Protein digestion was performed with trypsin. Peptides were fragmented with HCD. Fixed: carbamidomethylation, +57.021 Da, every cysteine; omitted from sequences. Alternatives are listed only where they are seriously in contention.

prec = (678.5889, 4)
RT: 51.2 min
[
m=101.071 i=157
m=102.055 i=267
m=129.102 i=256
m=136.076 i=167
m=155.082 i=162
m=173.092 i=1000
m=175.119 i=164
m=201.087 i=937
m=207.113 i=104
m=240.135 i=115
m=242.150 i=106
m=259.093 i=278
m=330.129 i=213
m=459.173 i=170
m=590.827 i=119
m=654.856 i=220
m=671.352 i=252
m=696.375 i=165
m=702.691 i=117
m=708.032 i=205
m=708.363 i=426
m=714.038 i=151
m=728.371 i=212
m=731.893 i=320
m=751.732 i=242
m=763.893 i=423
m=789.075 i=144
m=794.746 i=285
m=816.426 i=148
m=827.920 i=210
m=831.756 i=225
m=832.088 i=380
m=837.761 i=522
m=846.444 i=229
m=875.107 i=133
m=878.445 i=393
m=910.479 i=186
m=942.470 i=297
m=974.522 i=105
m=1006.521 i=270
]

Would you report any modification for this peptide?
Yes, the following: oxidation on M12.

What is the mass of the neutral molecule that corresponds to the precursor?
2710.326 Da. Working: subtract the proton mass 1.00728 from the m/z, then multiply by 4.

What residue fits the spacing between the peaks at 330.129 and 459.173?
The gap comes to 129.044. The residue that fits is glutamate (E), residue mass 129.043.

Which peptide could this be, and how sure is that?
AEEEIQKQTQAM[Oxidation]QELHRVELER
ID confidence: 0.99

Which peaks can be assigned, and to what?
173.092 = a2 | 201.087 = b2 | 837.761 = y20^3+ | 763.893 = y12^2+ | 878.445 = y14^2+ | 731.893 = y12-64^2+ | 942.470 = y15^2+ | 794.746 = y19^3+ | 259.093 = internal-EE | 1006.521 = y16^2+ | 102.055 = E immonium | 671.352 = y16^3+ | 751.732 = y18^3+ | 846.444 = y14-64^2+ | 654.856 = y10^2+ | 330.129 = b3 | 728.371 = y11^2+ | 827.920 = y13^2+ | 910.479 = y15-64^2+ | 459.173 = b4 | 696.375 = y11-64^2+ | 175.119 = y1 | 101.071 = Q immonium | 714.038 = y17^3+ | 590.827 = y9^2+ | 242.150 = internal-IQ | 974.522 = y16-64^2+